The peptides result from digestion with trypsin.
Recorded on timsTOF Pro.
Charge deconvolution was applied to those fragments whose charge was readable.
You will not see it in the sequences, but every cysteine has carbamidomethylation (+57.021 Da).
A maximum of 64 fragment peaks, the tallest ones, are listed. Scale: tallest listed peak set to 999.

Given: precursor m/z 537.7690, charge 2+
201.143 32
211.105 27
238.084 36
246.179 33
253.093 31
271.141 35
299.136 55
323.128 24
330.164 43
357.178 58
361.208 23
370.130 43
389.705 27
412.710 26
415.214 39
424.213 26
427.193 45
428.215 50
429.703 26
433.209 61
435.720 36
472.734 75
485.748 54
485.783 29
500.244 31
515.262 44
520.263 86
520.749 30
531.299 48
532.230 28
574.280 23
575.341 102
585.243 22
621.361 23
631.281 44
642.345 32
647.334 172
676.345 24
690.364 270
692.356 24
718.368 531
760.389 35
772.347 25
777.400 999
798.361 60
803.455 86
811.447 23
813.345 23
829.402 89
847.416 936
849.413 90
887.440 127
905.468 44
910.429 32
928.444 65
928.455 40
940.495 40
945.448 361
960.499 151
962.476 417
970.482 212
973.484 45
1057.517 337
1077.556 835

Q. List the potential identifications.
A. NLEAK[hydroxyisobutyryl]EER 0.90

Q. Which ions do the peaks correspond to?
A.
211.11  b2-NH3
357.18  b3
424.21  y6²⁺
428.22  b4
433.21  y3
642.35  b5
647.33  y4
718.37  y5
829.40  y6-H2O
847.42  y6
960.50  y7

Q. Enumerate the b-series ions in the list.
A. b3, b4 and b5.

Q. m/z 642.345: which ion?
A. For m/z 642.345, the assignment is b5: the first 5 residues (NLEAK), charge 1+.

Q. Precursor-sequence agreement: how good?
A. The deviation from the calculated m/z of 537.7749 is -11.0 ppm.

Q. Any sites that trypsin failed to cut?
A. None were missed.